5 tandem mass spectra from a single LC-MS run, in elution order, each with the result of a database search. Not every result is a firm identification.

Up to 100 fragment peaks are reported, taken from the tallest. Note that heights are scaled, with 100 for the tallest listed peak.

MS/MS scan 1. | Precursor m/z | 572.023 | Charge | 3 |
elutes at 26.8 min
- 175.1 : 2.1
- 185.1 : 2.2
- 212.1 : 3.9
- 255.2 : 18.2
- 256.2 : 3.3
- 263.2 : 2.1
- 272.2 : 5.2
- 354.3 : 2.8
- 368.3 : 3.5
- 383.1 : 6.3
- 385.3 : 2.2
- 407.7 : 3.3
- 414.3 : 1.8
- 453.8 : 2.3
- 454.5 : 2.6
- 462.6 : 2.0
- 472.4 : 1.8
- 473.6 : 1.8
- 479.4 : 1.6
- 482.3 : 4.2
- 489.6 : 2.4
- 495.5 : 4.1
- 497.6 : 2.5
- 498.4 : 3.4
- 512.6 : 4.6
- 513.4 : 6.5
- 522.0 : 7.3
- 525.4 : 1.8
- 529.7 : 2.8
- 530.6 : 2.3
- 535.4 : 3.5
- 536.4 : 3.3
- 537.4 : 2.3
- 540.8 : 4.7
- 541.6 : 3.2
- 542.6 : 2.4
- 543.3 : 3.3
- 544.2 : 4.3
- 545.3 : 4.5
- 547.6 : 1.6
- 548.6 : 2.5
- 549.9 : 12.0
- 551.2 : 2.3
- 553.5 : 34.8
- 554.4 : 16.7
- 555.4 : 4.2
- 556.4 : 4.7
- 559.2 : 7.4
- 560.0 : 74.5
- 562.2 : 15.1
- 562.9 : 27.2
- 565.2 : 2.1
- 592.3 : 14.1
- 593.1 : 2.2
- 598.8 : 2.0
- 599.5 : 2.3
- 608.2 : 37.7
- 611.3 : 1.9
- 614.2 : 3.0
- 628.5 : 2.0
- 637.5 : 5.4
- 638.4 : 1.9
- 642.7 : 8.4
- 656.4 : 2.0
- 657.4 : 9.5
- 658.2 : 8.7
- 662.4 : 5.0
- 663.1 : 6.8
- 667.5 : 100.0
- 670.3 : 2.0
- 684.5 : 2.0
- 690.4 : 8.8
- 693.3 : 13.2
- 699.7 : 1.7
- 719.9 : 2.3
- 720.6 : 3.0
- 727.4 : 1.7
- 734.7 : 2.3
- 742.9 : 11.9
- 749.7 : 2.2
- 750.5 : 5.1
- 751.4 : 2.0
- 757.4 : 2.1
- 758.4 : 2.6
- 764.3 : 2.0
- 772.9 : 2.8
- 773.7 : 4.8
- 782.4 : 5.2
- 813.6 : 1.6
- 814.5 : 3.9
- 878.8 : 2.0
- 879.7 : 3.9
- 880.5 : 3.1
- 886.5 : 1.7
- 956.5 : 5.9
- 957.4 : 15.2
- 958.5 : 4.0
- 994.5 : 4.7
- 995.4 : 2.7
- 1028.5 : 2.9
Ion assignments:
* 513.4 = y4
* 814.5 = y7 +SVD
* 608.2 = y11++
* 658.2 = y12++ +V
* 693.3 = y13++ +A
* 742.9 = y14++ +V
* 556.4 = b6
* 667.5 = b13++
* 592.3 = b12-H2O++
Interpretation: QTVAVGVIK(+4.03)SVDK(+4.03)TEK(+4.03), probability 0.99

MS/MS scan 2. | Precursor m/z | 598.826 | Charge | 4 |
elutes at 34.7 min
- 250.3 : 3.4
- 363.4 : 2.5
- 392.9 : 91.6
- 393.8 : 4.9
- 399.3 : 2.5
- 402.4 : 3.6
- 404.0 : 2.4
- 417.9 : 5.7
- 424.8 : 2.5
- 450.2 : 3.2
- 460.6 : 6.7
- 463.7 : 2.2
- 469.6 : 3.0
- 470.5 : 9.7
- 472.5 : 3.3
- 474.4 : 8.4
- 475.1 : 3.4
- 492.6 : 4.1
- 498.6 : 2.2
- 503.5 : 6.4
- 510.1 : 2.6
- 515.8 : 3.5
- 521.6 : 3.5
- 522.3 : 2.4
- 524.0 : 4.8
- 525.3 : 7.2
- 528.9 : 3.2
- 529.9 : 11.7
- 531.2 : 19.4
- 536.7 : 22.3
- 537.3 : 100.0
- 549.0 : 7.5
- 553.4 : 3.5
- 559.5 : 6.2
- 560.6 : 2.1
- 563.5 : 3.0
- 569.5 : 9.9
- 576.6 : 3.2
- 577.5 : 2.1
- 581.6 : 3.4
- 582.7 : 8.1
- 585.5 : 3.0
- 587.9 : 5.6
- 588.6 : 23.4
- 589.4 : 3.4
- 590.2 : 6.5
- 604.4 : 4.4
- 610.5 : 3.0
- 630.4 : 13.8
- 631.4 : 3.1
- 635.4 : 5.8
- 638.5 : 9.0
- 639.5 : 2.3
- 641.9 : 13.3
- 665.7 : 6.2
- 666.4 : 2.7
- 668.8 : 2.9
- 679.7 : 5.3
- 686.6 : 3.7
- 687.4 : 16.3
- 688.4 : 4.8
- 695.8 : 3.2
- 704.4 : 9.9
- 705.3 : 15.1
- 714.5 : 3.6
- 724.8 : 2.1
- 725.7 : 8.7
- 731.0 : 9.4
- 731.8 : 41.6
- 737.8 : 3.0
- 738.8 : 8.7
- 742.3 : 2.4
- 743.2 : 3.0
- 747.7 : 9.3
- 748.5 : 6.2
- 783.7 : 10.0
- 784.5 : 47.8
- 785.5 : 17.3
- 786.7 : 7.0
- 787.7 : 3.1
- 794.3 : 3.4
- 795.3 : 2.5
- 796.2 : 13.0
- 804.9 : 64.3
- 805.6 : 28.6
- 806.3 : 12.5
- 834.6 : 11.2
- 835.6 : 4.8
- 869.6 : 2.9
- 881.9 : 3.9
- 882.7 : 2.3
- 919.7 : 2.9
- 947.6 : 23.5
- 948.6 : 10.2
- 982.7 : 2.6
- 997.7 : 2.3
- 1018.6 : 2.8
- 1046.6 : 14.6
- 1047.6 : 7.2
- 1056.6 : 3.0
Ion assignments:
* 399.3 = y3 +FTK(+4.03)
* 470.5 = y4 +A
* 630.4 = y5 +C(+57.02)
* 687.4 = y6 +G
* 784.5 = y7 +P
* 392.9 = y7++
* 725.7 = y13++
* 731.8 = y20+++
* 604.4 = b6
* 705.3 = b7 +T
* 1056.6 = b10 +THI
* 704.4 = b13++ +K(+4.03)FA
* 747.7 = b14++ +S
* 804.9 = b15++ +D
* 537.3 = b15+++
* 569.5 = b16+++ +P
* 588.6 = b17+++ +G
* 641.9 = b18+++ +C(+57.02)
* 738.8 = b14-H2O++
* 796.2 = b15-H2O++
* 631.4 = y5 M+1
* 785.5 = y7 M+1
Interpretation: SLGVK(+4.03)DTTHIK(+4.03)FASDPGC(+57.02)AFTK(+4.03), probability 0.99

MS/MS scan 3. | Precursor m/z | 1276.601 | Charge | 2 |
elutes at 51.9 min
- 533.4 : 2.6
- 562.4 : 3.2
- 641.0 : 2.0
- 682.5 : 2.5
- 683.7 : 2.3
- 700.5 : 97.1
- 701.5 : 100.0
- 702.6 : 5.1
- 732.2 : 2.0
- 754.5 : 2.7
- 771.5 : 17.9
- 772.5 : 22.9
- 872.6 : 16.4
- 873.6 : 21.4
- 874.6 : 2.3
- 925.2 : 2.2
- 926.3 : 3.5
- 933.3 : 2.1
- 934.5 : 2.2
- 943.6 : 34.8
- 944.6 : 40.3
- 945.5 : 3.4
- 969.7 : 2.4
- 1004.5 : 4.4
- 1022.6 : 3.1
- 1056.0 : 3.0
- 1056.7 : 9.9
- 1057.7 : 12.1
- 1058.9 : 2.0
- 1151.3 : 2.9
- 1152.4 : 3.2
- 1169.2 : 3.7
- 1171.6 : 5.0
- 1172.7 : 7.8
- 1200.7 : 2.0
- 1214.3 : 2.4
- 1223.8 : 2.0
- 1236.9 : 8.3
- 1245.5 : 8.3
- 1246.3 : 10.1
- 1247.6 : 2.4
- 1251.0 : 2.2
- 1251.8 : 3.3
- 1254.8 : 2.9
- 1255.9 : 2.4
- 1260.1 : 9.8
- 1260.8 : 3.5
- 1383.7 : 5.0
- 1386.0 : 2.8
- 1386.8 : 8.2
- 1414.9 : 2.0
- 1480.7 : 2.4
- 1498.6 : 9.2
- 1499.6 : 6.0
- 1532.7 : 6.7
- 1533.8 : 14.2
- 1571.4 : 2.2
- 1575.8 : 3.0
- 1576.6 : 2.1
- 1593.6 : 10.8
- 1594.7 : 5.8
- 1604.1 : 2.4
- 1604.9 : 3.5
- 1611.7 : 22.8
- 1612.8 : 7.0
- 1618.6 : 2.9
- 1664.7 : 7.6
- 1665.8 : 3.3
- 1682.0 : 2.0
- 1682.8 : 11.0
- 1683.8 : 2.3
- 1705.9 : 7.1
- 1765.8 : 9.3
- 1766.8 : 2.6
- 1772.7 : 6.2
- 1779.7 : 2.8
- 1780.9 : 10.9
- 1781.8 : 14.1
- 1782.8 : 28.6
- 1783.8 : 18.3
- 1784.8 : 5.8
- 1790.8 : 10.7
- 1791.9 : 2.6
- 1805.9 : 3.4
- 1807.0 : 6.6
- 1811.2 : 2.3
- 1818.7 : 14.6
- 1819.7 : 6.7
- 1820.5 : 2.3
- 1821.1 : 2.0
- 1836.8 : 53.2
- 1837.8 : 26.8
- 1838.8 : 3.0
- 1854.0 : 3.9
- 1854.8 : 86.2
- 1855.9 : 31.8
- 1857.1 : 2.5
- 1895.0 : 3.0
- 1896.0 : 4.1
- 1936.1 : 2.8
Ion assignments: -
Interpretation: none found

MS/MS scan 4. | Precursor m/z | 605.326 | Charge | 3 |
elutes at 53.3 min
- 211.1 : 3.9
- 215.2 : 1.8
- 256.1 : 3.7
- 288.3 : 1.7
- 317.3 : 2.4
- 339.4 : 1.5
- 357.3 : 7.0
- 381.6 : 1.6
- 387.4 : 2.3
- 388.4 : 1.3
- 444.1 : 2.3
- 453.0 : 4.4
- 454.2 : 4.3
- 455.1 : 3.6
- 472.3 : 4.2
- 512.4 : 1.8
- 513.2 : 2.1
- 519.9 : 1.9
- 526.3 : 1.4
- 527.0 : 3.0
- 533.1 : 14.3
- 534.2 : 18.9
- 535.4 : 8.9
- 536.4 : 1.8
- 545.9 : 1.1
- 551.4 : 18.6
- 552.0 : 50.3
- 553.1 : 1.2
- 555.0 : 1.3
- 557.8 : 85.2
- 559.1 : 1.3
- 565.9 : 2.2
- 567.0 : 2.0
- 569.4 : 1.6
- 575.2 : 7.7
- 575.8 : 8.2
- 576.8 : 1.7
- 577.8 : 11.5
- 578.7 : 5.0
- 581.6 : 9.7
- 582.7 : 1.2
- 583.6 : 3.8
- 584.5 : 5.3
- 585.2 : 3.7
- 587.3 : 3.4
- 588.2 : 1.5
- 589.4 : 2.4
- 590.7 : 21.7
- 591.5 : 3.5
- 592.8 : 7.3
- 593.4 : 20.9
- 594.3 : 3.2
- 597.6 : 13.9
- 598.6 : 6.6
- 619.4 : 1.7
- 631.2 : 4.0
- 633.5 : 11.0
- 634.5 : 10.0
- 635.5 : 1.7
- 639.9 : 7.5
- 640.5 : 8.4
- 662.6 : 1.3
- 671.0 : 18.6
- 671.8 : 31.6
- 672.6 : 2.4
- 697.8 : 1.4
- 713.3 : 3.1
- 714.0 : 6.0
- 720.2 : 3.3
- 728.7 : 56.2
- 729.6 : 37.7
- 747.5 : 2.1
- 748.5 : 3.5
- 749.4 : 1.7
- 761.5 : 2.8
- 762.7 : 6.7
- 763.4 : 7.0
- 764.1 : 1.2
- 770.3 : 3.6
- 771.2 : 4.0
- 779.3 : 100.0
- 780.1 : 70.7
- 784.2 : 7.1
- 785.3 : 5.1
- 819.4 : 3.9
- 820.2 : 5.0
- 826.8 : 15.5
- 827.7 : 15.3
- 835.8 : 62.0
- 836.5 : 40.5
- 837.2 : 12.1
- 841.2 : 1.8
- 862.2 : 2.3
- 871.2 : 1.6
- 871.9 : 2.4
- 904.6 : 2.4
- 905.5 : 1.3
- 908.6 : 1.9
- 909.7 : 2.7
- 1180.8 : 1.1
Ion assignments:
* 387.4 = y3 +VLR
* 534.2 = y4 +M(+15.99)
* 633.5 = y5 +V
* 761.5 = y6 +Q
* 533.1 = y8++ +RF
* 597.6 = y9++ +E
* 671.0 = y10++ +F
* 728.7 = y11++ +D
* 779.3 = y12++ +T
* 835.8 = y13++ +L
* 256.1 = b3 +AAL
* 357.3 = b4 +T
* 472.3 = b5 +D
* 748.5 = b7 +FE
* 904.6 = b8 +R
* 590.7 = b10++ +FQ
* 639.9 = b11++ +V
* 819.4 = b14++ +M(+15.99)VL
* 551.4 = y13-H2O+++
* 826.8 = y13-H2O++ or y13-NH3++
* 535.4 = y4 M+1
* 749.4 = b7 M+1
* 905.5 = b8 M+1
Interpretation: AALTDFERFQVM(+15.99)VLR isolated at M+2, probability 0.95

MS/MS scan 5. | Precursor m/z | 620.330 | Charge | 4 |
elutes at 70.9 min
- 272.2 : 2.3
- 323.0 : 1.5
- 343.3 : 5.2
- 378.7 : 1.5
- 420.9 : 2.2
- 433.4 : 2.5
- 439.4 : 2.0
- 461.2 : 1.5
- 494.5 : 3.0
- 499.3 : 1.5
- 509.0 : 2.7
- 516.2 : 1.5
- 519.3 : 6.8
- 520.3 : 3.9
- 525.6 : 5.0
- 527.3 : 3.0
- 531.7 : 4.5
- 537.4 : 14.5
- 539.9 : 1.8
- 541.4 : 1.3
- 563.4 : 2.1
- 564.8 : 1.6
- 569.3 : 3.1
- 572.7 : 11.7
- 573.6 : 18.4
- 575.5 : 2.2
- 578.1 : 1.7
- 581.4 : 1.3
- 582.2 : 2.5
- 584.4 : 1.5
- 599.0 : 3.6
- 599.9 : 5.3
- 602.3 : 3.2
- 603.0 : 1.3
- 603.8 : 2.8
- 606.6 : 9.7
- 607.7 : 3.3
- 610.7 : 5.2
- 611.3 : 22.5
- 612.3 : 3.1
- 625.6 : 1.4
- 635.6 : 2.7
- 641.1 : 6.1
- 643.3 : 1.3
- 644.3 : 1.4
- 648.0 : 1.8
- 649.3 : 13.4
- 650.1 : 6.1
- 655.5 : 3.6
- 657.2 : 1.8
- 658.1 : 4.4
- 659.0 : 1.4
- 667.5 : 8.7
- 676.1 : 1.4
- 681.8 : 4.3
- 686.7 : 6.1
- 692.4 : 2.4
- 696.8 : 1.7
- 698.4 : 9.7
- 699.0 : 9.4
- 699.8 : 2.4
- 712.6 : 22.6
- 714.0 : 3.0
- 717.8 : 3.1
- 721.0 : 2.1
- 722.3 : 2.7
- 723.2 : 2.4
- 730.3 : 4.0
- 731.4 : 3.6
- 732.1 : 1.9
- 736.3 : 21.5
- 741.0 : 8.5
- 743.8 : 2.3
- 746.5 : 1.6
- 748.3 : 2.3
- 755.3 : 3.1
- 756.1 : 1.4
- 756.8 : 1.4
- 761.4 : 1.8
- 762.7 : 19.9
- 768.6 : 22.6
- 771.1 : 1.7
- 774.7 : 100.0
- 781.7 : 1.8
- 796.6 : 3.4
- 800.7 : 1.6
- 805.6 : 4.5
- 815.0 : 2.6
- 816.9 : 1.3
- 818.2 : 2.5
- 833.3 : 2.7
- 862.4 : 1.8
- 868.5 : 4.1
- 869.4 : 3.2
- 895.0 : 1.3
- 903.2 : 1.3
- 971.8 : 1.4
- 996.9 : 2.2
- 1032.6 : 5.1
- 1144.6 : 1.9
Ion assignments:
* 343.3 = y3 +PAR
* 527.3 = y5 +LA
* 573.6 = y10++
* 667.5 = y12++ +ST
* 741.0 = y13++ +M(+15.99)
* 805.6 = y14++ +E
* 537.4 = y14+++
* 698.4 = y18+++
* 736.3 = y19+++ +L
* 774.7 = y20+++ +D
* 272.2 = b3 +GVD
* 755.3 = b7
* 868.5 = b8 +L
* 572.7 = b10++ +EM(+15.99)
* 1032.6 = b18++
* 712.6 = b19+++ +A
* 768.6 = b21+++ or y20-H2O+++
* 756.1 = b7 M+1
Interpretation: GVDLEKLLEM(+15.99)STEDFVKLAPAR isolated at M+1, probability 0.99

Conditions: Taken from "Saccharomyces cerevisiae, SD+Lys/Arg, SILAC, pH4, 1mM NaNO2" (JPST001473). Species sampled: Saccharomyces cerevisiae. Recorded for this sample: material: whole cells; medium: SD medium pH 4.0 with arginine and lysine; time: 1 h; extract: SDS-PAGE gel slice, trypsin digest; silac mix: light untreated control and heavy 1 mM NaNO2. Peptides were produced with trypsin as the protease. MS/MS on LTQ Orbitrap, fragmentation by CID. Low-resolution MS/MS; allow 0.5 m/z on fragment masses.